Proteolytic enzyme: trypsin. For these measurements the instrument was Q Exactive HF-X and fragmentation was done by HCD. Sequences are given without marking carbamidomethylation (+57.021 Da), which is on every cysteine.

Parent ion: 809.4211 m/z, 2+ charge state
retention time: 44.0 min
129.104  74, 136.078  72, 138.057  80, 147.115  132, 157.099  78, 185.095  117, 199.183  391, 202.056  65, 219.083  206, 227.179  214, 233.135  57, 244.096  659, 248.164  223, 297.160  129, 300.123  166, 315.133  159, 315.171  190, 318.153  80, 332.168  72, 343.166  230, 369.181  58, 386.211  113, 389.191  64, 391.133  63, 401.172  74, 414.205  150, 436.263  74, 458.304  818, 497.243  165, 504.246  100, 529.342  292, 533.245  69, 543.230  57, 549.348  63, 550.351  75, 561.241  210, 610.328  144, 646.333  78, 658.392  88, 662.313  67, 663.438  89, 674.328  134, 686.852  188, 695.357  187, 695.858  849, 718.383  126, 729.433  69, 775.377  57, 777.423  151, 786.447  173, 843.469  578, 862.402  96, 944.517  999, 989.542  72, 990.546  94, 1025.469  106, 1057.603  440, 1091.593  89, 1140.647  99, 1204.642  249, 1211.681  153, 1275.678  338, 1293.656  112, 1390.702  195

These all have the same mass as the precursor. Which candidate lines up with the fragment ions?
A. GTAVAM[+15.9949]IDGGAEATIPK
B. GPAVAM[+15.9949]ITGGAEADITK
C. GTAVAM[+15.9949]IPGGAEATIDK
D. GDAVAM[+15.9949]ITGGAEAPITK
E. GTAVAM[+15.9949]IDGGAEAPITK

Choice D, GDAVAM[+15.9949]ITGGAEAPITK. The b and y ion matches total 6 for A, 3 for B, 1 for C, 16 for D and 7 for E.

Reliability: 99%
Annotation:
y1-H2O: 129.10
y1: 147.12
internal-AM[+15.9949]: 219.08
b3: 244.10
y2: 248.16
internal-GGAE: 315.13
a4: 315.17
internal-VAM[+15.9949]: 318.15
internal-AM[+15.9949]I: 332.17
b4: 343.17
internal-AEAP: 369.18
a5: 386.21
internal-AVAM[+15.9949]: 389.19
b5: 414.21
y4: 458.30
b6-CH4SO: 497.24
y5: 529.34
a6: 533.25
b6-H2O: 543.23
b6: 561.24
b7-CH4SO: 610.33
a7: 646.33
y6: 658.39
b7: 674.33
b8: 775.38
precursor-CH4SO++: 777.42
y8: 786.45
y9: 843.47
y10: 944.52
y11: 1057.60
y12-CH4SO: 1140.65
y12: 1204.64
y13-CH4SO: 1211.68
y13: 1275.68